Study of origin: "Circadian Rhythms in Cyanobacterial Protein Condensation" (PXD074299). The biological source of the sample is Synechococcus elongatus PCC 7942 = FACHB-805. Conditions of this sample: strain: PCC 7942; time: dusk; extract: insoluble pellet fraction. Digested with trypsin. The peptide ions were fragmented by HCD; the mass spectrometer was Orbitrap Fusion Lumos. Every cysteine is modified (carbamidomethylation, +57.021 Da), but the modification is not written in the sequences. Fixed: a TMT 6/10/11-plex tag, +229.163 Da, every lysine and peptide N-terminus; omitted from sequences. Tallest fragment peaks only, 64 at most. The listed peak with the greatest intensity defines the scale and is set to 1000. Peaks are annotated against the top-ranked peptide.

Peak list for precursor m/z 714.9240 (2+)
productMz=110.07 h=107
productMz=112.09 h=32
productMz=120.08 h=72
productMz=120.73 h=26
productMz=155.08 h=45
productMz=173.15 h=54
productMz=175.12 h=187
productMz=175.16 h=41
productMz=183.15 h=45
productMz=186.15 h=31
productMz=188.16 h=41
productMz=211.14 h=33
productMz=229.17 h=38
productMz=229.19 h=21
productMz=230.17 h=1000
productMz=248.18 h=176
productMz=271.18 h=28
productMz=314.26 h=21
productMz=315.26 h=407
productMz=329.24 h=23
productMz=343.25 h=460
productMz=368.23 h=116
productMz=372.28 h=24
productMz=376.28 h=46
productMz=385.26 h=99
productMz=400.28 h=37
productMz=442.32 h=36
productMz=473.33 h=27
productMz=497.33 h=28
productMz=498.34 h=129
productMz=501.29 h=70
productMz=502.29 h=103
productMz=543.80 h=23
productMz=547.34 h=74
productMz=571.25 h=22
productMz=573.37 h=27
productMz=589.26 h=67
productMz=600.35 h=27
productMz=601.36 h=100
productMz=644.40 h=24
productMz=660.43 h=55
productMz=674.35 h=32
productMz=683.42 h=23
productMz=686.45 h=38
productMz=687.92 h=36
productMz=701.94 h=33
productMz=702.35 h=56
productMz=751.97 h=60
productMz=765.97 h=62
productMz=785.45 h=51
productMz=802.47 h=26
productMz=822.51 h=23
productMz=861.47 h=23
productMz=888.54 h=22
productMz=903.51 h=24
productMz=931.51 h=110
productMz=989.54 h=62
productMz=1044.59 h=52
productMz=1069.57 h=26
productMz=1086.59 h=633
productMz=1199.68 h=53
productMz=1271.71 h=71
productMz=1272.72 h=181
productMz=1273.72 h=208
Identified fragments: 230.17 = cleaved tag; 1086.59 = y10; 343.25 = b1; 315.26 = a1; 175.12 = y1; 498.34 = y4; 368.23 = y3-NH3; 931.51 = b7; 385.26 = y3; 120.08 = Imm-F; 589.26 = internal-PGFGTE; 989.54 = y9; 1044.59 = b8; 785.45 = y7; 183.15 = internal-IP-CO; 155.08 = internal-PG; 211.14 = internal-IP; 112.09 = Imm-R-NH3; 271.18 = y2-NH3; 497.33 = b3; 802.47 = b6; 1069.57 = y10-NH3; 903.51 = a7; 644.40 = b4; 543.80 = y10 2+
Match: LPGFGTEIPLR - 99%
Theoretical neutral mass: 1427.8339 Da; Precursor mass error: -0.3 ppm; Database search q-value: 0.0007; Species: Synechococcus elongatus; Observed mass: 1427.833 Da; Order not fixed by the main ion series: G5-T6, P9-L10